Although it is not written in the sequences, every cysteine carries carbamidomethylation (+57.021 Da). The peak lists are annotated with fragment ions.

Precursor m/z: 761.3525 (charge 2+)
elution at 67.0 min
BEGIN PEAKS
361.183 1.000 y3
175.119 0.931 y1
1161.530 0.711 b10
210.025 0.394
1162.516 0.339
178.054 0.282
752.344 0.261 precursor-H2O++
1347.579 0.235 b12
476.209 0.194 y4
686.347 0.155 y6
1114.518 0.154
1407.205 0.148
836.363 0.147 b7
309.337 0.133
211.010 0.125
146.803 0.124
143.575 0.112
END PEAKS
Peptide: MMQAMSRPLN(+0.98)ADR [0.90]
Monoisotopic mass: 1520.6898 Da | Mass error: +0.4 ppm | Backbone bonds with an ion: 4 of 12 | Measured neutral mass: 1520.690 Da | Order not fixed by the main ion series: M1-R7, P8-L9, A11-D12

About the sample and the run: Organisms in this study: Leishmania tarentolae and Trypanosoma cruzi cruzi. The digest was prepared with trypsin. The instrument used was Q Exactive.